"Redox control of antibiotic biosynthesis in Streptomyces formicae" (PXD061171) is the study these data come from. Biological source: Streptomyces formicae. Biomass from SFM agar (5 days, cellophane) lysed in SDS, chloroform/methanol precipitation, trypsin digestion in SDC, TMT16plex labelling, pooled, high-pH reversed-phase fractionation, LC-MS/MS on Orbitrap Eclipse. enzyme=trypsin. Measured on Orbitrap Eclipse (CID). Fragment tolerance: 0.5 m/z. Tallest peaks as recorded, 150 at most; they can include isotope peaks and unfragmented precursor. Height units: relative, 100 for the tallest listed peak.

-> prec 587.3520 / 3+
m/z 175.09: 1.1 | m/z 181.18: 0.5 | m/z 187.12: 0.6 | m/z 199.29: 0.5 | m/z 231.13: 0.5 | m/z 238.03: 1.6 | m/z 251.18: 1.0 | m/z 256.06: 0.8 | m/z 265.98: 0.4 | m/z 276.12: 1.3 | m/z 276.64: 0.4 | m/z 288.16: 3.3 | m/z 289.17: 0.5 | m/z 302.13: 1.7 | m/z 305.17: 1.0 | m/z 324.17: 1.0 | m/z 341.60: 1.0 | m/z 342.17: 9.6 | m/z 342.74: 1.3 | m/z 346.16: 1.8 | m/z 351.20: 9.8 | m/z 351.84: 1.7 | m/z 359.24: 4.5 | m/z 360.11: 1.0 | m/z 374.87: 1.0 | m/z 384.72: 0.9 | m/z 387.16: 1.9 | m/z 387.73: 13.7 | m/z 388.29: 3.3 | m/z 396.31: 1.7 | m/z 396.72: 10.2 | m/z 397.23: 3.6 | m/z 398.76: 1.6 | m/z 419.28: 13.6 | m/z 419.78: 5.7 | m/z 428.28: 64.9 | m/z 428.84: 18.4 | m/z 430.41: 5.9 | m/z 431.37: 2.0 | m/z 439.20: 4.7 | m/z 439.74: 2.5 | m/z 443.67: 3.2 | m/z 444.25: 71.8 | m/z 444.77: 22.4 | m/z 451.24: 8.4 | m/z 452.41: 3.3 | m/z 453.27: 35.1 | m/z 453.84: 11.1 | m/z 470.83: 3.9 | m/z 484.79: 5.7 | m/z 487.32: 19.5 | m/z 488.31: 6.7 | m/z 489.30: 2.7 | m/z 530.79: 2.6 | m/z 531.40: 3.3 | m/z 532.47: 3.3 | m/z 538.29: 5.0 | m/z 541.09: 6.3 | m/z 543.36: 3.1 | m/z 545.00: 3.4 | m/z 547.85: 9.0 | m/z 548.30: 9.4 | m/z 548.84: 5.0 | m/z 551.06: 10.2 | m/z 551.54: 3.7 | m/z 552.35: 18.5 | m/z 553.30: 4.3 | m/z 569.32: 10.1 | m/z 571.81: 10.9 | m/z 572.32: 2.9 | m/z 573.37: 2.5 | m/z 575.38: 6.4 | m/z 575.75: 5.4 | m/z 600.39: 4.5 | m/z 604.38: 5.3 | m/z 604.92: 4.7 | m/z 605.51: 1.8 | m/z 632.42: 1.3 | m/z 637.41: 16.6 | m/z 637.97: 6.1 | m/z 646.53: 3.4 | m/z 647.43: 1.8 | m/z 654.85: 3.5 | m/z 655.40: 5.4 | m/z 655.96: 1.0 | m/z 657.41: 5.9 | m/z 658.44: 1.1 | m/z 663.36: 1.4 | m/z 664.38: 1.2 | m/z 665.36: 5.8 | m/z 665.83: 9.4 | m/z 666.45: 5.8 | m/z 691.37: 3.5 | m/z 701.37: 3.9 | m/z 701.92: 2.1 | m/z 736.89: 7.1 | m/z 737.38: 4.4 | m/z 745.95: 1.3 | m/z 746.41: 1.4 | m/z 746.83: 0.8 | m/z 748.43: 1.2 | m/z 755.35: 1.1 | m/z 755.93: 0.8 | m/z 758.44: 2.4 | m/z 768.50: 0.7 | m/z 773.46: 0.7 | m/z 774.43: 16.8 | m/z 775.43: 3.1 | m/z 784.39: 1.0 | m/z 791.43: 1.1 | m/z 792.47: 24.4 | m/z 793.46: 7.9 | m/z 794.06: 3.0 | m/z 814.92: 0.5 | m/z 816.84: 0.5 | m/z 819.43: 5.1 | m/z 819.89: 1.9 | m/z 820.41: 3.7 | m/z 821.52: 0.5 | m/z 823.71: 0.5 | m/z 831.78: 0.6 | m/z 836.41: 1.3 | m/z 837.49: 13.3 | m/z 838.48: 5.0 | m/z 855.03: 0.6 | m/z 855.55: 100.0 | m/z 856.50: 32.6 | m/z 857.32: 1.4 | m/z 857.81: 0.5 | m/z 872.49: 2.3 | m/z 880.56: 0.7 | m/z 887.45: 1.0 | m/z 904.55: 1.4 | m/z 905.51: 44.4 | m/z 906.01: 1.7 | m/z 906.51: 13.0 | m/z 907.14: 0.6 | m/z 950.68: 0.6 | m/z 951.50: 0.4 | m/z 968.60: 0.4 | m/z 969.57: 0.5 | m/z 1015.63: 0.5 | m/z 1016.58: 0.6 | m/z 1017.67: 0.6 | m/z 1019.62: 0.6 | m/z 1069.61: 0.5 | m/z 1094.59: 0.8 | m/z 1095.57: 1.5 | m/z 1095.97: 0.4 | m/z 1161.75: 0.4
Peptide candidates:
1. [TMTpro]-ILC[Carbamidomethyl]TLPTGLGAALR - 0.99
Modifications: a TMTpro tag on the N-terminus and carbamidomethylation on C3 | Molecular formula: C72[13C]7H139N19[15N]2O21S | Precursor error: -0.5 ppm | Matched intensity: 53% | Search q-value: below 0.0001 | From protein: Siderophore biosynthesis non-ribosomal peptide synthetase modules, Bacillibactin synthetase component F (KY5_0912, A0A291Q2E3) | Protein's organism: Streptomyces formicae
Peak identities:
y2+: 288.16
y3+: 359.24
y4+: 430.41
y5+: 487.32
y6+: 600.39
y7+: 657.41
y8+: 758.44
y9+: 855.55
y9++: 428.28
y10++: 484.79
b2+: 531.40
b3+: 691.37
b4+: 792.47
b4++: 396.72
b5+: 905.51
b5++: 453.27
b7++: 552.35
b9++: 637.41
b10++: 665.83
y3-NH3+: 342.17
y9-H2O+: 837.49
y9-H2O++: 419.28
b4-H2O+: 774.43
b8-H2O++: 571.81
y3+ iso1: 360.11
y4+ iso1: 431.37
y5+ iso1: 488.31
y7+ iso1: 658.44
b4-H2O+ iso1: 775.43
y9-H2O+ iso1: 838.48
y9+ iso1: 856.50